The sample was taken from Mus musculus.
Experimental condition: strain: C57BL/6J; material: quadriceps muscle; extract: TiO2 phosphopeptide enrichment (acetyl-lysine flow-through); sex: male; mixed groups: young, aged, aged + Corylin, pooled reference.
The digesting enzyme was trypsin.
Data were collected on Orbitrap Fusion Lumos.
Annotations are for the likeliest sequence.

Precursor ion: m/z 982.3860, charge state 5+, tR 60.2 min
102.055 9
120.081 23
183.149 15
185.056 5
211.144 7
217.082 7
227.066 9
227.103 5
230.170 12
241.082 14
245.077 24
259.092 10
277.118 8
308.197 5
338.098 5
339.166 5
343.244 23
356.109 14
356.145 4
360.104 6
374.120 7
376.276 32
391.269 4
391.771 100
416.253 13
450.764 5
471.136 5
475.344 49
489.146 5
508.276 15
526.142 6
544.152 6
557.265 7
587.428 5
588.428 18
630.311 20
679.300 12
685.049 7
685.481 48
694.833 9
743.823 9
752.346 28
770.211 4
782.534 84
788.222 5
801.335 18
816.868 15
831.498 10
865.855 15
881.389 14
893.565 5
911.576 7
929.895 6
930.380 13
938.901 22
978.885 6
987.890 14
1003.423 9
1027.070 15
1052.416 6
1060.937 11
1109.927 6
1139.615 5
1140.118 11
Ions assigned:
376.276  y1
475.344  y2
588.428  y3
685.481  y4
343.244  y4++
782.534  y5
391.771  y5++
911.576  y6
587.428  b1
831.498  b3
416.253  b3++
557.265  b5++
679.300  b7++
743.823  b8++
801.335  b9++
865.855  b10++
930.380  b11++
987.890  b12++
1052.416  b13++
1109.927  b14++
893.565  y6-H2O
450.764  b4-H3PO4++
508.276  b5-H3PO4++
630.311  b7-H3PO4++
694.833  b8-H3PO4++
752.346  b9-H3PO4++
816.868  b10-H3PO4++
881.389  b11-H3PO4++
938.901  b12-H3PO4++
978.885  b12-H2O++
1003.423  b13-H3PO4++
1060.937  b14-H3PO4++
183.149  int(PI-CO)
211.144  int(PI)
217.082  int(ED-CO)
227.066  int(ED-H2O)
227.103  int(EP)
241.082  int(EE-H2O)
245.077  int(ED)
259.092  int(EE)
277.118  int(EF)
308.197  int(PPI)
356.109  int(EDE-H2O)
360.104  int(DED)
374.120  int(EDE)
489.146  int(DEDE)
102.055  imm. E
120.081  imm. F
230.170  tag ion
Plausible peptides:
* [TMT6plex]-K[TMT6plex]EDS[Phospho]DEDEDEEDEDDS[Phospho]DEDEDDEEEDEFEPPIVK[TMT6plex] (very strong)
Mods: a TMT 6/10/11-plex tag on the N-terminus, a TMT 6/10/11-plex tag on K1, phosphorylation on S4, phosphorylation on S16 and a TMT 6/10/11-plex tag on K34
Calculated monoisotopic mass: 4906.8895 Da
Bonds covered: 17 of 33
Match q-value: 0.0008
Measured neutral mass: 4906.894 Da